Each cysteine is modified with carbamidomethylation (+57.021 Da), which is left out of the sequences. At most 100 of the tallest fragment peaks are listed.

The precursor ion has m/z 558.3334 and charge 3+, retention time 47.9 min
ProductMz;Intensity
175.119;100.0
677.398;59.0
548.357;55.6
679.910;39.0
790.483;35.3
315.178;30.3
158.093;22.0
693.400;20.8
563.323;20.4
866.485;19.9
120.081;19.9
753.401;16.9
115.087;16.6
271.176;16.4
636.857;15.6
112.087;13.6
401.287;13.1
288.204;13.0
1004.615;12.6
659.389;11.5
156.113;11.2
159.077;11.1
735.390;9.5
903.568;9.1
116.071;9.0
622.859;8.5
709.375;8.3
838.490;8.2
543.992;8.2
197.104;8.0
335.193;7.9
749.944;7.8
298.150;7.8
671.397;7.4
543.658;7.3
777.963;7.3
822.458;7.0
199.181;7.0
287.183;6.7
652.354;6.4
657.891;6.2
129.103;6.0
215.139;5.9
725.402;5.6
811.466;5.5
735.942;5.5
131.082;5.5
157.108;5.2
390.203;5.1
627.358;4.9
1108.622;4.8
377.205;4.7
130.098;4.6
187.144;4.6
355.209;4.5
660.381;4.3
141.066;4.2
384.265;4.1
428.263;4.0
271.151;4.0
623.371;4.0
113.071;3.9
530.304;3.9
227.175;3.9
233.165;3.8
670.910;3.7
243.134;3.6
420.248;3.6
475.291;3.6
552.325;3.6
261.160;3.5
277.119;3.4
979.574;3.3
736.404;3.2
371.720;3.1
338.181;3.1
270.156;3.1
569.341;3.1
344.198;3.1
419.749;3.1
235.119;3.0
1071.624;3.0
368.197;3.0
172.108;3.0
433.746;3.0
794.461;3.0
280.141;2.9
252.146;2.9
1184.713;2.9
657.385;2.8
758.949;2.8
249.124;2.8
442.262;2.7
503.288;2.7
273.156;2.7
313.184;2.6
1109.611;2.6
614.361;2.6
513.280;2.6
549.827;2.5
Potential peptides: {"TGRPTRTLIEFLLR": "almost certain, 99%"}
Modifications: none; Chemical formula: C75H129N23O20; Precursor mass error: -0.0 ppm; Intensity explained: 75%; Cleavages seen: 11 of 13; Protein match: Cytosol aminopeptidase (LAP3, P28838); Protein positions: 500-513; Species: Homo sapiens
Peak labels: {"112.087": "immonium R-NH3", "120.081": "immonium F", "131.082": "a(2)", "141.066": "b(2)-H2O", "157.108": "y(1)-H2O", "158.093": "b(3)^2", "159.077": "b(2)", "175.119": "y(1)", "187.144": "TL-CO internal", "199.181": "LI-CO internal", "215.139": "TL internal", "227.175": "LI internal", "233.165": "FL-CO internal", "243.134": "IE internal", "249.124": "EF-CO internal", "261.160": "FL internal", "271.176": "y(2)-NH3", "277.119": "EF internal", "287.183": "a(3)", "288.204": "y(2)", "298.150": "b(3)-NH3", "315.178": "b(3)", "335.193": "b(6)^2", "355.209": "RPT internal", "377.205": "b(7)-NH3^2", "384.265": "y(3)-NH3", "390.203": "IEF internal", "401.287": "y(3)", "433.746": "b(8)-NH3^2", "442.262": "b(8)^2", "503.288": "LIEF internal", "513.280": "b(5)", "548.357": "y(4)", "552.325": "precursor-H2O^3", "563.323": "b(10)^2", "569.341": "PTRTL internal", "636.857": "b(11)^2", "652.354": "b(6)-NH3", "659.389": "y(5)-H2O", "670.910": "y(11)-H2O^2", "671.397": "y(11)-NH3^2", "677.398": "y(5)", "679.910": "y(11)^2", "693.400": "b(12)^2", "749.944": "b(13)^2", "753.401": "b(7)-NH3", "777.963": "y(13)-NH3^2", "790.483": "y(6)", "866.485": "b(8)-NH3", "903.568": "y(7)", "979.574": "b(9)-NH3", "1004.615": "y(8)", "1108.622": "b(10)-NH3"}

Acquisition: Organism of origin: Homo sapiens. The experiment used HCD for fragmentation.